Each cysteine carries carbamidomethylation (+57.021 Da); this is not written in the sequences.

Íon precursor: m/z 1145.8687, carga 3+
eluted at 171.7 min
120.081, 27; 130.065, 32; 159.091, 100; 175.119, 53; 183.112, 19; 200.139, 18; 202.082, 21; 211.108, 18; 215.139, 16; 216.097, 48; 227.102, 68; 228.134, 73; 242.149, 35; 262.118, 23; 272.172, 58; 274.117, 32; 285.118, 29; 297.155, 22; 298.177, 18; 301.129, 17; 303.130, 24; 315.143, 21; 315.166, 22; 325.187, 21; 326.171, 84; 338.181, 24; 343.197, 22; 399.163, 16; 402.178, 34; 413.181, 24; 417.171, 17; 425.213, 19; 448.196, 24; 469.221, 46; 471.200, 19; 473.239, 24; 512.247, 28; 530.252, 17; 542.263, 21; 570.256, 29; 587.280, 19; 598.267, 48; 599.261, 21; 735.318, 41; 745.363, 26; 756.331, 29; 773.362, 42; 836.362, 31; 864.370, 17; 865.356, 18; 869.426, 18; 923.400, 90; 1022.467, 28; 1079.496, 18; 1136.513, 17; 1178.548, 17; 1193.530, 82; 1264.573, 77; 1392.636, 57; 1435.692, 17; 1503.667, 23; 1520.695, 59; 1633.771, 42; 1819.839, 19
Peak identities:
120.081	F immonium
159.091	W immonium
175.119	y1
200.139	a2
202.082	int NS
211.108	b2-NH3
216.097	int SQ
227.102	int PE
228.134	b2
242.149	int LQ
262.118	int FN
274.117	int SW
285.118	int SQS-H2O
297.155	b3-H2O
301.129	int NW
303.130	int SQS
315.143	int WQ
315.166	b3
326.171	int PEV
338.181	y2
402.178	int QSW
413.181	int WPE
417.171	int NSQS
425.213	b4-H2O
448.196	int FNW
469.221	y3
473.239	int PEVF
512.247	b5-H2O
530.252	b5
587.280	int PEVFN
598.267	y4
735.318	y5
773.362	int PEVFNW
836.362	y6
923.400	y7
1022.467	y8
1136.513	y9
1193.530	y10
1264.573	y11
1392.636	y12
1503.667	y13-NH3
1520.695	y13
1633.771	y14
1819.839	y15
Shortlist:
- INSQSWQWPEVFNWLQQAGNVSTHEMYR, probability 99%
Modified residues: none | Elemental formula: C155H219N43O45S | Intensity explained: 79% | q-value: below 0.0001 | Protein: Phosphoribosylformylglycinamidine cyclo-ligase (purM, B4EY89) | Protein positions: 269-296 | Species: Proteus mirabilis | Neutral mass: 3434.584 Da | Order taken from the database: I1-N2, Q4-S5, W6-N13

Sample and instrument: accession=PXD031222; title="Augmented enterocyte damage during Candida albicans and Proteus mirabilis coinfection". The study covers Candida albicans and Proteus mirabilis HI4320. Recorded for this sample: strain: HI4320; medium: KBM cell culture medium; treatment: none (unconditioned medium); time: 5 h. The protein sample was treated with trypsin for digestion. Run on Q Exactive HF.